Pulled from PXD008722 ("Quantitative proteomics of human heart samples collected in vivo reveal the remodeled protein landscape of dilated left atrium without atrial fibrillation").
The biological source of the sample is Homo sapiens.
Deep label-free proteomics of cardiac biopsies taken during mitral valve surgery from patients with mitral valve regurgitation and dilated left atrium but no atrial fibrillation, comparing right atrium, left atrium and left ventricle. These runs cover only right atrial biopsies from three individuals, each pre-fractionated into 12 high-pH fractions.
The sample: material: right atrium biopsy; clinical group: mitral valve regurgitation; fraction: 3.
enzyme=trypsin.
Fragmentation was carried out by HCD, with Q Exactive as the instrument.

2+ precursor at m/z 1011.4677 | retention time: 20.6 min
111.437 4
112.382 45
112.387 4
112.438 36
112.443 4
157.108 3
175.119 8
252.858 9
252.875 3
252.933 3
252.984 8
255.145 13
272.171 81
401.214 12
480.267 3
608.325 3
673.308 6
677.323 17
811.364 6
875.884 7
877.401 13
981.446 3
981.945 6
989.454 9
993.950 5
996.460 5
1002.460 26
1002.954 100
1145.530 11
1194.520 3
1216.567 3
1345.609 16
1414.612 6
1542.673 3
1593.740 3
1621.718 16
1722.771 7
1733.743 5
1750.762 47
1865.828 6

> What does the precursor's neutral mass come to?
By the relation M = (m/z − 1.00728) × 2, M is 2020.921 Da.

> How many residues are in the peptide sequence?
Residue count: 17.

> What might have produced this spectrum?
- RVSHQGYSTEAEFEEPR [0.99]

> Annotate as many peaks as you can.
precursor-NH3++ at 1002.954, y2 at 272.171, b15 at 1750.762, precursor-H2O++ at 1002.460, y5 at 677.323, b12 at 1345.609, b14 at 1621.718, y2-NH3 at 255.145, y7 at 877.401, y3 at 401.214, b10 at 1145.530, y1 at 175.119, a15 at 1722.771, b15++ at 875.884, b14++ at 811.364, y16 at 1865.828, y12 at 1414.612, b12++ at 673.308, b15-NH3 at 1733.743, b4 at 480.267, y10 at 1194.520, y13 at 1542.673, b11 at 1216.567, y1-H2O at 157.108, b5 at 608.325

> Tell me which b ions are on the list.
b4, b5, b10, b11, b12, b14 and b15.

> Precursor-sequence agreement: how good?
We calculate m/z 1011.4692, so the error is -1.5 ppm.

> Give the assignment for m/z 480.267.
The identity of the m/z 480.267 peak is b4: the first 4 residues (RVSH), charge 1+.

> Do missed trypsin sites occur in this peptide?
Yes; the enzyme missed 1, after R1.